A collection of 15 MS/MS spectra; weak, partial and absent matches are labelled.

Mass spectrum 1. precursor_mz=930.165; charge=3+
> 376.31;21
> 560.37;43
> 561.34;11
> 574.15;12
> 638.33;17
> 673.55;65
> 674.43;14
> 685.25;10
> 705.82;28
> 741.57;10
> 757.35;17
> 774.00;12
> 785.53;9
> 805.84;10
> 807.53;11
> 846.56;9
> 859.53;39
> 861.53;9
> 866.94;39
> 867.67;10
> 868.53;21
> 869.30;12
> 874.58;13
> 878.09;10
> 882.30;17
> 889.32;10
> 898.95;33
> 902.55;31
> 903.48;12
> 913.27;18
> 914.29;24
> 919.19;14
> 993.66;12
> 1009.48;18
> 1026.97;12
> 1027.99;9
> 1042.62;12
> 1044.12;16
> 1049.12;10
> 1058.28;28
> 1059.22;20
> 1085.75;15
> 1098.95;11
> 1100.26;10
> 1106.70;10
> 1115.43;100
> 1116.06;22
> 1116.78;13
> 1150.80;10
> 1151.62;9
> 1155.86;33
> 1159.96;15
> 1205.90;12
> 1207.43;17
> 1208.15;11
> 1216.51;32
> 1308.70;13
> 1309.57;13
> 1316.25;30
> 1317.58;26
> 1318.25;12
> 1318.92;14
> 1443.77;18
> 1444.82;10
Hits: {"(tmt)-QISNLQQSISDAEQRGEN(deam)ALK(tmt)": "60%", "(tmt)-QISN(deam)LQQSISDAEQRGENALK(tmt)": "15%", "(tmt)-QISNLQQSISDAEQ(deam)RGENALK(tmt)": "10%", "(tmt)-QISNLQ(deam)QSISDAEQRGENALK(tmt)": "5%"}
Too few site-determining ions to place the modification firmly.
Measured neutral mass: 2787.473 Da
Interpreted peaks, taking the likeliest candidate: 1115.43: b18^2+, 673.55: y10^2+, 560.37: y3, 1216.51: y20^2+, 1116.06: y18^2+, 376.31: y1, 1443.77: b11, 1207.43: b20^2+ or y20-H2O^2+, 1159.96: y19^2+, 874.58: y14^2+, 561.34: y3 isotope, 1444.82: b11 isotope, 1150.80: b19^2+ or y19-H2O^2+, 861.53: y6, 785.53: b5

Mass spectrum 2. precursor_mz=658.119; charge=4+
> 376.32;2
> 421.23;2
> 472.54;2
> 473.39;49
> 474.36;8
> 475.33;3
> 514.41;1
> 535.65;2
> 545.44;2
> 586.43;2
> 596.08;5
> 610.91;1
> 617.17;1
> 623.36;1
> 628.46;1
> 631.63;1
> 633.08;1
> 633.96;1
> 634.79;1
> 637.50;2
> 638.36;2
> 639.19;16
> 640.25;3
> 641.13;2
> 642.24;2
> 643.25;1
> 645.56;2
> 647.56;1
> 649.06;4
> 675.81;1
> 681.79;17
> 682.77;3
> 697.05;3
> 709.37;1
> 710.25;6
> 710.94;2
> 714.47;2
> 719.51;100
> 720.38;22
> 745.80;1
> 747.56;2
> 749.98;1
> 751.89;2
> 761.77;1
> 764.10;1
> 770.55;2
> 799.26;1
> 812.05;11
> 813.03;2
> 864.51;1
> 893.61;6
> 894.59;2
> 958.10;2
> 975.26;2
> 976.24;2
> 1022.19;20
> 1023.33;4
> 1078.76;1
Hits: {"(tmt)-K(tmt)LEEGMVFTEYEQIPK(tmt) with an M+1 precursor": "99%"}
Measured neutral mass: 2628.447 Da (M+1 peak)
Order not shown by the fragments: K1-F8, T9-E10
Interpreted peaks: 473.39: y2, 1022.19: b13^2+, 812.05: b10^2+, 474.36: y2 isotope, 893.61: b11^2+, 697.05: b8^2+, 958.10: b12^2+, 376.32: y1

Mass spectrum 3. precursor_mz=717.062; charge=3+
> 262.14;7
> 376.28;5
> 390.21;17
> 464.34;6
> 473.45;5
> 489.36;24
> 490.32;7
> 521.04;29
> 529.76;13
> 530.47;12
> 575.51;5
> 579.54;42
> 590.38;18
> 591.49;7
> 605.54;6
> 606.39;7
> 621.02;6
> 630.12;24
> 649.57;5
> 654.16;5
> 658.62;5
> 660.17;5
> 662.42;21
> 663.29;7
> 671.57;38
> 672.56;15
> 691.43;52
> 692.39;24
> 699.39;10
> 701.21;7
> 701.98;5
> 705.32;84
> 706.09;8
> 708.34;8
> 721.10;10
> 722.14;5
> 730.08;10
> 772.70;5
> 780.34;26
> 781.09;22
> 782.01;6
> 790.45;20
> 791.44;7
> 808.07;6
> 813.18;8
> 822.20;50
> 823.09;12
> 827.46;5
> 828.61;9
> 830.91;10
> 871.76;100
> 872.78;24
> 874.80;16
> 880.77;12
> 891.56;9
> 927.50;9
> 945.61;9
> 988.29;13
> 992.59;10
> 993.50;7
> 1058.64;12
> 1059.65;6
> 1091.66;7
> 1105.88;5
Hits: {"(tmt)-TIMPDGTIVTTVTTVQSR": "99%"}
Measured neutral mass: 2148.164 Da
Order not shown by the fragments: T1-M3, P4-T7
Interpreted peaks: 871.76: b15-H2O^2+, 691.43: y6, 822.20: b14-H2O^2+, 579.54: b9^2+, 671.57: b11-H2O^2+, 780.34: b13^2+, 489.36: y4, 692.39: y6 isotope, 630.12: b10^2+, 790.45: y7, 590.38: y5, 390.21: y3, 988.29: b17^2+, 1058.64: b8, 880.77: b15^2+, 730.08: b12^2+, 721.10: b12-H2O^2+, 830.91: b14^2+, 992.59: y9, 891.56: y8, 945.61: b7, 927.50: b7-H2O, 993.50: y9 isotope, 1091.66: y10, 490.32: y4 isotope, 591.49: y5 isotope, 791.44: y7 isotope, 262.14: y2, 1059.65: b8 isotope, 621.02: b10-H2O^2+, 575.51: b3

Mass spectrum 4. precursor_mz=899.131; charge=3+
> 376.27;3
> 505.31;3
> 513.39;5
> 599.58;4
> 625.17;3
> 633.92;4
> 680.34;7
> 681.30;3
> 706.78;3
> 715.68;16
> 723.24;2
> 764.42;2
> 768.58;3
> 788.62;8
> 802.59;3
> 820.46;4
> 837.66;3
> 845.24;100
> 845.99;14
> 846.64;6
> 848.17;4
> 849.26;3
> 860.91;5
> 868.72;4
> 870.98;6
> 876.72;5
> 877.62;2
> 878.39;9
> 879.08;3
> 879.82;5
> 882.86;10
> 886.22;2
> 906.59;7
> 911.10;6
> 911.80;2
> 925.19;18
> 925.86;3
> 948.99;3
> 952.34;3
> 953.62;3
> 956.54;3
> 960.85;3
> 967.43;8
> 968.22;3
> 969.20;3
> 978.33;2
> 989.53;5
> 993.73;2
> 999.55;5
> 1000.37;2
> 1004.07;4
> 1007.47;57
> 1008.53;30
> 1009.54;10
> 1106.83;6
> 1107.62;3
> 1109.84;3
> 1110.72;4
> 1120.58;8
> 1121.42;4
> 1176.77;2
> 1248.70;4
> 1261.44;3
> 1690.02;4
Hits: {"(tmt)-VLAPASTLQSSYQIPTEN(deam)SMTAR": "85%"}
Measured neutral mass: 2694.371 Da
Order not shown by the fragments: V1-A3, P4-S6, T7-Q9, S10-Y12, P15-E17, N18-S19, M20-R23
Interpreted peaks: 845.24: b14^2+, 1007.47: y9, 1008.53: y9 isotope, 715.68: b12-H2O^2+, 1120.58: y10, 788.62: b13^2+, 680.34: y6, 513.39: b3, 989.53: y9-H2O, 1121.42: y10 isotope, 1110.72: b9, 1248.70: y11, 1109.84: b19^2+, 768.58: b6

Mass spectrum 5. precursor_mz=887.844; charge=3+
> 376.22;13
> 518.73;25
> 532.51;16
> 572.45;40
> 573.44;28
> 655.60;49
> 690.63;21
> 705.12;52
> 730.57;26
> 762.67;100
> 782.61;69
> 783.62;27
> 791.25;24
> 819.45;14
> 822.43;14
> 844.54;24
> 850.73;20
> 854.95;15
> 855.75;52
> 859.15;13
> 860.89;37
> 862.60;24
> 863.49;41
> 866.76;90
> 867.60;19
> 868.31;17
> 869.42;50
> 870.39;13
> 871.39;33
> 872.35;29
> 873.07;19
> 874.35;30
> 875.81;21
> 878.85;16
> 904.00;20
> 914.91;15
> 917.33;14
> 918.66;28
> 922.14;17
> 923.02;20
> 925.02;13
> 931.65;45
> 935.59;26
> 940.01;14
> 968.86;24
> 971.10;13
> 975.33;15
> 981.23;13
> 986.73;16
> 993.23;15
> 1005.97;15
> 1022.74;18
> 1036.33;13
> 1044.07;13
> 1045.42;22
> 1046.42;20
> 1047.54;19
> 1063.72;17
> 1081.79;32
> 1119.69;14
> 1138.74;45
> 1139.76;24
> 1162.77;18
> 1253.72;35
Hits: {"(tmt)-LLHYLGHVM(ox)VN(deam)GPTTPIPVK(tmt)": "95%"}
Measured neutral mass: 2660.510 Da
Order not shown by the fragments: L1-H7, P13-T15, P16-I17, P18-V19
Interpreted peaks: 762.67: b11^2+, 782.61: y5, 705.12: b10^2+, 655.60: b9^2+, 931.65: b15-H2O^2+, 1138.74: y9, 572.45: y3, 1253.72: y10, 1081.79: y8, 783.62: y5 isotope, 791.25: b12^2+ or y13-H2O^2+, 1139.76: y9 isotope, 1162.77: b8, 1063.72: b7 or y8-H2O, 532.51: b7^2+, 376.22: y1

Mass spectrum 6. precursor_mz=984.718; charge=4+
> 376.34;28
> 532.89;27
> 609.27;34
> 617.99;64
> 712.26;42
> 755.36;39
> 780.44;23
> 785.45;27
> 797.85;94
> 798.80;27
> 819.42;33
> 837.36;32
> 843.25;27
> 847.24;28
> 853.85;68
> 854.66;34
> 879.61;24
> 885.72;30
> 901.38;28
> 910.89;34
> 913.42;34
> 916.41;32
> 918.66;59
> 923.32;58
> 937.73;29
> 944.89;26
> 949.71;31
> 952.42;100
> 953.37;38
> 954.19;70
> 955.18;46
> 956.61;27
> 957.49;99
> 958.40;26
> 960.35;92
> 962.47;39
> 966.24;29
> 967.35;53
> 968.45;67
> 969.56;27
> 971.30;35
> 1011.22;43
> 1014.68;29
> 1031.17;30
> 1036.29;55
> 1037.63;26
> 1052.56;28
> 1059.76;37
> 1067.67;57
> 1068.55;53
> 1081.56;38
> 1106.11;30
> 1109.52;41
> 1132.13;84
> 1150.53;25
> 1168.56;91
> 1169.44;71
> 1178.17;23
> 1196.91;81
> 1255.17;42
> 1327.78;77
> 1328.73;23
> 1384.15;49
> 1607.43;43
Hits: {"(tmt)-K(tmt)ADYQAVDDEIEANLEEFDISEDDIDDGFR with an M+1 precursor": "99%"}
Measured neutral mass: 3934.843 Da (M+1 peak)
Order not shown by the fragments: K1-Q5, A6-V7, D8-A13, F18-D19, D26-R30
Interpreted peaks: 952.42: y8, 1168.56: y10, 1132.13: b16^2+, 1196.91: b17^2+, 1327.78: b19^2+, 1169.44: y10 isotope, 954.19: b13^2+, 617.99: b7^2+, 1067.67: b15^2+, 1384.15: b20^2+, 1607.43: b24^2+, 1011.22: b14^2+, 953.37: y8 isotope, 1081.56: y9, 609.27: y5, 837.36: y7, 901.38: y15^2+, 532.89: b5^2+, 1150.53: y10-H2O

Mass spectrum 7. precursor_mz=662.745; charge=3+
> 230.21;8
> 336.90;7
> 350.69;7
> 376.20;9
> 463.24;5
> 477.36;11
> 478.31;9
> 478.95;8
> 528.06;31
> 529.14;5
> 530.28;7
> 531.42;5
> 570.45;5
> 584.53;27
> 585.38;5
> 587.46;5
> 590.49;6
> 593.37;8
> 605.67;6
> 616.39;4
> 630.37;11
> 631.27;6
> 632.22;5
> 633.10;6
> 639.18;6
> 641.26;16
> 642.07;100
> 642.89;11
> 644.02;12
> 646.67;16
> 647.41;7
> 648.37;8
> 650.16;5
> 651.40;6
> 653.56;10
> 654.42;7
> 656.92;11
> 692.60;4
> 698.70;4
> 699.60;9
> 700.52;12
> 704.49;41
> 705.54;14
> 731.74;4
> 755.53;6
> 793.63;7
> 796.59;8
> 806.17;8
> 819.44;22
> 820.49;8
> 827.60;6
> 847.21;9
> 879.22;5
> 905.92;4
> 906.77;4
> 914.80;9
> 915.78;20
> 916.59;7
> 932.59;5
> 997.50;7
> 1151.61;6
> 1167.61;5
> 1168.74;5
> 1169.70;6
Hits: {"(tmt)-K(tmt)IPQELN(deam)NITK(tmt)": "55%", "(tmt)-K(tmt)IPQELNN(deam)ITK(tmt)": "45%"}
Too few site-determining ions to place the modification firmly.
Measured neutral mass: 1985.213 Da
Interpreted peaks, taking the likeliest candidate: 642.07: b7^2+, 704.49: y4, 528.06: b5^2+, 584.53: b6^2+, 819.44: y5, 705.54: y4 isotope, 700.52: b2 or y10^2+, 644.02: y9^2+, 477.36: y2, 656.92: precursor-H2O^3+, 376.20: y1, 806.17: b10^2+, 820.49: y5 isotope, 590.49: y3, 755.53: b9^2+, 587.46: b1, 1167.61: b6, 1168.74: b6 isotope, 932.59: y6

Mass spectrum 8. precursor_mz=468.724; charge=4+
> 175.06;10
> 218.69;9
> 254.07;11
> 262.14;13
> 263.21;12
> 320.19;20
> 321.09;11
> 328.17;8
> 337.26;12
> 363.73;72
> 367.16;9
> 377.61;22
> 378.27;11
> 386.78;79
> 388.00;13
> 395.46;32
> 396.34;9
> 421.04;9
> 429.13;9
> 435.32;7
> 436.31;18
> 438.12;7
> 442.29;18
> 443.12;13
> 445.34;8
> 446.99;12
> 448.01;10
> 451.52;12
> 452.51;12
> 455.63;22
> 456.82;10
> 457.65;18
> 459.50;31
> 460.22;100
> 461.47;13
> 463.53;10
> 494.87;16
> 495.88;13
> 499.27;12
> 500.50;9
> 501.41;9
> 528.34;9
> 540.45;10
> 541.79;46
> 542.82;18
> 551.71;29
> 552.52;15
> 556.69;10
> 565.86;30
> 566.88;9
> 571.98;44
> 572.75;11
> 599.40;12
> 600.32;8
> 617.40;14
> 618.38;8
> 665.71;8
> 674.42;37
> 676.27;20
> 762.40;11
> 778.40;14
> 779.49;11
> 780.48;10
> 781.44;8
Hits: {"(tmt)-HSANMNFSNHN(deam)NVR": "70%", "(tmt)-HSANMNFSN(deam)HNNVR": "15%", "(tmt)-HSANMN(deam)FSNHNNVR": "5%"}
Too few site-determining ions to place the modification firmly.
Measured neutral mass: 1870.867 Da
Interpreted peaks, taking the likeliest candidate: 674.42: y11^2+, 551.71: y9^2+, 494.87: y8^2+, 175.06: y1, 367.16: b1

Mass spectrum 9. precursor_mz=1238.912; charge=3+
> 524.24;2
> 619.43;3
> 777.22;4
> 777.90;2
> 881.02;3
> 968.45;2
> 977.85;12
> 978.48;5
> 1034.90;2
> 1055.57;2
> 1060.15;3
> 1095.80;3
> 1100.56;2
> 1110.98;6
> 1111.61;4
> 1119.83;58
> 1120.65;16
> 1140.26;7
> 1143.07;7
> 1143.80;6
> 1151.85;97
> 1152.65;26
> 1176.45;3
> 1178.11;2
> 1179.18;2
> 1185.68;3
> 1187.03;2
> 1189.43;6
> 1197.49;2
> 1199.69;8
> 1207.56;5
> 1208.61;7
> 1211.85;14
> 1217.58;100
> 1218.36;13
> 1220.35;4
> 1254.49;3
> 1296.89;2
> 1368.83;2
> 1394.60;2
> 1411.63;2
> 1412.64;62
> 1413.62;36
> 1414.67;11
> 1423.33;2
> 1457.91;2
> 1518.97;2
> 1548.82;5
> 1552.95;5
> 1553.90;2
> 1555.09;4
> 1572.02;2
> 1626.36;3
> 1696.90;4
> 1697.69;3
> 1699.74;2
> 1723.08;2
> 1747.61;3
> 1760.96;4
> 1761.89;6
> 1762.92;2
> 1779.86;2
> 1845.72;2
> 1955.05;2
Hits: {"(tmt)-SSSQPSSC(cam)C(cam)SDPSK(tmt)PGGNVEGATQSLAEQM(ox)R with an M+1 precursor": "80%", "(tmt)-SSSQPSSC(cam)C(cam)SDPSK(tmt)PGGN(deam)VEGATQSLAEQM(ox)R": "5%"}
A deamidated peptide is hard to tell from a heavier isotope of the unmodified one.
Measured neutral mass: 3713.714 Da (M+1 peak)
Interpreted peaks, taking the likeliest candidate: 1151.85: y20^2+, 1412.64: b11 or y24^2+, 977.85: b14^2+, 1140.26: b18^2+, 978.48: y8, 1207.56: y11, 1696.90: b29^2+, 1760.96: y17, 881.02: y17^2+, 619.43: b4, 1394.60: b11-H2O

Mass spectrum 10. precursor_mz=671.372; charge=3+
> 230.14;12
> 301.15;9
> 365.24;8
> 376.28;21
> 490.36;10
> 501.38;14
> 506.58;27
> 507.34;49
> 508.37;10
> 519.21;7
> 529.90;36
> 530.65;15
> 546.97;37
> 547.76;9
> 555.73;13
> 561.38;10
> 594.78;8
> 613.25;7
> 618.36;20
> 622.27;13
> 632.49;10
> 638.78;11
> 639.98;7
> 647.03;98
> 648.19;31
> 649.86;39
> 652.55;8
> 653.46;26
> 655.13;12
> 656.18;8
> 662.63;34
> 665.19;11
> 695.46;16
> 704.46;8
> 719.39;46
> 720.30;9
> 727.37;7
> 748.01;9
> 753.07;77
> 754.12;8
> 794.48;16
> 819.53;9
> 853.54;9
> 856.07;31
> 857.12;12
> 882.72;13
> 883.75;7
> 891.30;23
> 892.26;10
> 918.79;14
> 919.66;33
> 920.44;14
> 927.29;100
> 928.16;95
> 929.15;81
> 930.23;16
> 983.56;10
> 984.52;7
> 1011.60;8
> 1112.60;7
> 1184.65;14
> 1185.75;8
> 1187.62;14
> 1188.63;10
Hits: {"(tmt)-ASESDAEIK(tmt)DMK(tmt) with an M+1 precursor": "99%"}
Measured neutral mass: 2011.094 Da (M+1 peak)
Order not shown by the fragments: S2-E3, A6-E7, I8-K9
Interpreted peaks: 647.03: y7^2+, 753.07: b10^2+, 507.34: y2, 719.39: b5, 546.97: y5^2+, 919.66: b7, 856.07: y11^2+, 376.28: y1, 695.46: b9^2+ or y8-H2O^2+, 622.27: y3, 665.19: precursor-H2O^3+, 490.36: y2-NH3 or y4^2+, 508.37: y2 isotope, 748.01: y9^2+, 301.15: b1, 720.30: b5 isotope, 704.46: y8^2+

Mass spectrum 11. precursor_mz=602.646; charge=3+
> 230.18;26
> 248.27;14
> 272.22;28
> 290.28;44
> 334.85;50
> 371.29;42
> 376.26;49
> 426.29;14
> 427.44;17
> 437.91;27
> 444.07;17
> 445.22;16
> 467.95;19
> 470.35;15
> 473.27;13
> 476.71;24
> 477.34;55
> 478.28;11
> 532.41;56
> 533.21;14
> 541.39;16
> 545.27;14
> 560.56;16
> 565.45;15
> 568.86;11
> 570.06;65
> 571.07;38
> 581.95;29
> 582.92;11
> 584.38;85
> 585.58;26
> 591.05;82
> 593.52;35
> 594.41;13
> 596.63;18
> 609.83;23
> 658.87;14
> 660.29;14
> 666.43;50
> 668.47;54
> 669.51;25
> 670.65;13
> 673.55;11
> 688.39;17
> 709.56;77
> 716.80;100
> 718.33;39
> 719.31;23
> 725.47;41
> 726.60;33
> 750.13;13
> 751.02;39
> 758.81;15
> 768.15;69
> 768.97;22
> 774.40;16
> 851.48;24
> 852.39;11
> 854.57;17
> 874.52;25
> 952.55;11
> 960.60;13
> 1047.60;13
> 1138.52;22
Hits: {"(tmt)-NTNEYTEGPTVVPR": "99%"}
Measured neutral mass: 1804.916 Da
Order not shown by the fragments: N1-E4, P9-T10, P13-R14
Interpreted peaks: 709.56: b11-H2O^2+, 768.15: b12^2+, 570.06: b8^2+, 532.41: b7-H2O^2+, 668.47: y6, 334.85: y6^2+, 371.29: y3, 725.47: y7, 718.33: b11^2+, 272.22: y2, 669.51: y6 isotope, 851.48: b5, 1138.52: b8, 596.63: precursor-H2O^3+, 854.57: y8, 688.39: b4, 541.39: b7^2+ or b3-H2O, 470.35: y4, 952.55: b6, 852.39: b5 isotope

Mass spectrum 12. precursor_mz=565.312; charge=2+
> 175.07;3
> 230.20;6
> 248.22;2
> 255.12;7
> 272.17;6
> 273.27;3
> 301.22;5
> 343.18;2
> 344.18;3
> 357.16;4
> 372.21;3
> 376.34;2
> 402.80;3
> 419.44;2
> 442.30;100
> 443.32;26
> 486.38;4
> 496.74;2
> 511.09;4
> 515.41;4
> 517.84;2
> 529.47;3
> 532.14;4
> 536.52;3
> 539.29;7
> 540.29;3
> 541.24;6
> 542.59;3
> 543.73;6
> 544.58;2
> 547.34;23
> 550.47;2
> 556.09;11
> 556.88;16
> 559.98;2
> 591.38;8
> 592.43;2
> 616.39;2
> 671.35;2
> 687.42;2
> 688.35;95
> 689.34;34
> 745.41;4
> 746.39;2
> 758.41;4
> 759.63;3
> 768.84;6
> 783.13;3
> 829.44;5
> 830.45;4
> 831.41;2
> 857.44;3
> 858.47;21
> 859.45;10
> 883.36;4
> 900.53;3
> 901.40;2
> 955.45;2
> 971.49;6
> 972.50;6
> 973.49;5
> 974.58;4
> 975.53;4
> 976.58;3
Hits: {"(tmt)-AANSN(deam)GLPR": "99%"}
Measured neutral mass: 1128.609 Da
Order not shown by the fragments: S4-N5
Interpreted peaks: 442.30: y4, 688.35: b5, 689.34: b5 isotope, 443.32: y4 isotope, 858.47: b7, 556.09: precursor-H2O^2+, 859.45: b7 isotope, 255.12: y2-NH3, 539.29: y5-H2O, 272.17: y2, 301.22: b1, 829.44: y8, 745.41: b6, 758.41: y7, 486.38: b3, 175.07: y1, 344.18: a2, 372.21: b2, 746.39: b6 isotope, 671.35: b5-NH3, 955.45: b8

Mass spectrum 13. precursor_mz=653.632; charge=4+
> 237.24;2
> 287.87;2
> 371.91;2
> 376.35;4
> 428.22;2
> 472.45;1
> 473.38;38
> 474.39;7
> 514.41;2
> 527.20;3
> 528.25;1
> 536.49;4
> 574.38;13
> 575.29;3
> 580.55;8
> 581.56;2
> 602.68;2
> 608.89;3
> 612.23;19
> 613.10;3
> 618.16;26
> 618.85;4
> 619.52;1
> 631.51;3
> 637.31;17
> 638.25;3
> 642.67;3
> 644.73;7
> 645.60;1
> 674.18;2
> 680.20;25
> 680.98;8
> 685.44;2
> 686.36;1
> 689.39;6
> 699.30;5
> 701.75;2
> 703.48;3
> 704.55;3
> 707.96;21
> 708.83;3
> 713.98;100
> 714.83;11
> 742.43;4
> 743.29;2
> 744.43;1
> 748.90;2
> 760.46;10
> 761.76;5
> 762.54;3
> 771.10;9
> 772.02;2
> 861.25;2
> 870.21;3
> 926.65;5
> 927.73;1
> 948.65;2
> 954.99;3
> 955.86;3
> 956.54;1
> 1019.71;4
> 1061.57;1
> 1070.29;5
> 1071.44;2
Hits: {"(tmt)-K(tmt)IPVFHN(deam)GSTPTLGETPK(tmt)": "75%"}
Measured neutral mass: 2610.499 Da
Interpreted peaks: 713.98: b16^3+, 473.38: y2, 618.16: b13^3+, 680.20: b15^3+, 612.23: b13-H2O^3+, 637.31: b14^3+, 574.38: y3, 760.46: y5, 771.10: b10^2+, 474.39: y2 isotope, 1070.29: b16^2+, 926.65: b13^2+, 742.43: y5-H2O, 1019.71: b15^2+, 376.35: y1, 536.49: y8^2+, 870.21: b12^2+, 575.29: y3 isotope, 703.48: y4, 954.99: b14^2+, 685.44: y4-H2O, 743.29: y5-H2O isotope

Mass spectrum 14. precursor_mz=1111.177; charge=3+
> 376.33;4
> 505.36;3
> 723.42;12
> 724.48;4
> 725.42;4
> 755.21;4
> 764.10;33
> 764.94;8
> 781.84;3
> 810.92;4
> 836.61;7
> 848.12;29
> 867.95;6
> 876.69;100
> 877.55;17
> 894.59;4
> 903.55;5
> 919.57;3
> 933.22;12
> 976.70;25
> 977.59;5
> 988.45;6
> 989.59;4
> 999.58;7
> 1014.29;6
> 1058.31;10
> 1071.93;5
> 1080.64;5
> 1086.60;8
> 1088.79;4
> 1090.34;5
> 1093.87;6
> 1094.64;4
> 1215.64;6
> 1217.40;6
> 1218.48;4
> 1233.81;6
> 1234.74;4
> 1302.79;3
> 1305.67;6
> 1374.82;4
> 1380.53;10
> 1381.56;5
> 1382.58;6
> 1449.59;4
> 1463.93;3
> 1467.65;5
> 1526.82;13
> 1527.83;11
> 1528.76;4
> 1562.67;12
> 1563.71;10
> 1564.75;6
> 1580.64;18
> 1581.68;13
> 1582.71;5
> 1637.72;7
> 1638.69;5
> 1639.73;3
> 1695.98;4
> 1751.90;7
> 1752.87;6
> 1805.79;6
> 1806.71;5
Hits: {"NSMHVDM(ox)ADEAYSIGPAPSQQSYLSMEK(tmt)": "50%", "NSM(ox)HVDMADEAYSIGPAPSQQSYLSMEK(tmt)": "45%", "NSMH(ox)VDMADEAYSIGPAPSQQSYLSMEK(tmt)": "5%"}
Too few site-determining ions to place the modification firmly.
Measured neutral mass: 3330.509 Da
Interpreted peaks, taking the likeliest candidate: 876.69: y14^2+, 764.10: y11^2+, 848.12: y13^2+, 976.70: y16^2+, 1580.64: b14, 1581.68: b14 isotope, 1526.82: y11, 723.42: y4, 933.22: y15^2+, 1562.67: b14-H2O, 1527.83: y11 isotope, 1380.53: b12, 1563.71: b14-H2O isotope, 1058.31: y17^2+, 1086.60: y7, 836.61: y5, 999.58: y6, 1637.72: b15, 1751.90: y14, 1217.40: b11, 1805.79: b17, 1093.87: y18^2+, 1215.64: y20^2+, 1752.87: y14 isotope, 1638.69: b15 isotope, 1806.71: b17 isotope, 1467.65: b13, 1381.56: b12 isotope, 903.55: b17^2+, 1449.59: b13-H2O, 724.48: y4 isotope, 1218.48: b11 isotope, 376.33: y1, 781.84: b14-H2O^2+, 505.36: y2

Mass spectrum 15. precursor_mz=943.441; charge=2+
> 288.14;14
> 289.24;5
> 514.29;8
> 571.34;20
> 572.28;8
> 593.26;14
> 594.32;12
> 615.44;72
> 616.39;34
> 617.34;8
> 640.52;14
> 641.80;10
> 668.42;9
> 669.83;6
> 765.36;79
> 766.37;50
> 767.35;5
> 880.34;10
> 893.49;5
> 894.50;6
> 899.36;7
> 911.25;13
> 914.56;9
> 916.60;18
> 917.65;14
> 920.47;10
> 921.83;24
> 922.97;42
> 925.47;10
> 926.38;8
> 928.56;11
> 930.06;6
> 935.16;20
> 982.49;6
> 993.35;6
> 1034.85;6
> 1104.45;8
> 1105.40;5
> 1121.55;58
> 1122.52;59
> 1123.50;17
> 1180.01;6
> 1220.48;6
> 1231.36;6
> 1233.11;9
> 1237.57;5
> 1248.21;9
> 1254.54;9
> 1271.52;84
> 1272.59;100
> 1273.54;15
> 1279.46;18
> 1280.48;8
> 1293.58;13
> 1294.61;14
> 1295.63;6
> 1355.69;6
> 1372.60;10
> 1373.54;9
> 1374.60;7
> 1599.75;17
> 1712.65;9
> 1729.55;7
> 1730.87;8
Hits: {"(tmt)-SFEGN(deam)NNYDTPELR": "80%"}
Measured neutral mass: 1884.867 Da
Interpreted peaks: 1271.52: b9, 765.36: b5, 615.44: y5, 1121.55: y9, 766.37: b5 isotope, 616.39: y5 isotope, 593.26: b3, 288.14: y2, 1293.58: y11, 1372.60: b10, 1373.54: b10 isotope, 1254.54: b9-NH3, 514.29: y4, 1104.45: y9-NH3, 993.35: b7, 1355.69: b10-NH3, 893.49: y7, 1105.40: y9-NH3 isotope

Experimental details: Sample organism: Homo sapiens. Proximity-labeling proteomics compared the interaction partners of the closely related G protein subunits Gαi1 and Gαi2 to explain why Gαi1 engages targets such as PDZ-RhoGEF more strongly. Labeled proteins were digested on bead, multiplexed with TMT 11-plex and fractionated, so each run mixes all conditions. On-bead tryptic digestion of proximity-labeled proteins, TMT 11-plex labeling, high-pH reversed-phase fractionation into eight fractions; nanoLC C18 50 cm, Orbitrap Fusion with multinotch SPS-MS3 quantitation. Digestion enzyme: trypsin. For these measurements the instrument was Orbitrap Fusion and fragmentation was done by CID. Fragment tolerance: 0.5 m/z.